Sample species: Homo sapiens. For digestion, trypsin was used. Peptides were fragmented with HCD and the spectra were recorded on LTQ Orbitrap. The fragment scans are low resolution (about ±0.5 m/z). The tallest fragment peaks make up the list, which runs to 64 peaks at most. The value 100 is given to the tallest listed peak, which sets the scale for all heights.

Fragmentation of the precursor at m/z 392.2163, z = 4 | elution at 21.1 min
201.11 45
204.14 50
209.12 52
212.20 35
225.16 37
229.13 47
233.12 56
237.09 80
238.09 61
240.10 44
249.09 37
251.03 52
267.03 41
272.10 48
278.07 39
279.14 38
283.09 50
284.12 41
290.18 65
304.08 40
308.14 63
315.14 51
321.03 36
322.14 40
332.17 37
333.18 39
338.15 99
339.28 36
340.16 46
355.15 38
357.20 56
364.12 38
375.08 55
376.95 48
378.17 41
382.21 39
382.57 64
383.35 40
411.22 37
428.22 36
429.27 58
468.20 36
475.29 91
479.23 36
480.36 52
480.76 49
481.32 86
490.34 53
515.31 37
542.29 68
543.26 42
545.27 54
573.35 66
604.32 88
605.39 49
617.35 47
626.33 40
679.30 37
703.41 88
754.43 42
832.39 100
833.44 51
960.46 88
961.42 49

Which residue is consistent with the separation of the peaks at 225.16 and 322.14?
That is a gap of 96.98, so it matches proline (P) (residue mass 97.05).

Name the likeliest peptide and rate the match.
[Gln->pyro-Glu]-QLPVGKKEVEHYR (99%)

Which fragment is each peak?
225.16 [b2]; 322.14 [b3]; 338.15 [y2]; 475.29 [y3]; 480.76 [y7^2]; 545.27 [y8^2]; 573.35 [y9^2]; 604.32 [y4]; 703.41 [y5]; 832.39 [y6]; 833.44 [y6 iso1]; 960.46 [y7]; 961.42 [y7 iso1]

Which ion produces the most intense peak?
Ion: y6. m/z: 832.39. Corresponds to the last 6 residues (EVEHYR), charge 1+.

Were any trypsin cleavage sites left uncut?
Uncut after K6 and K7; total 2.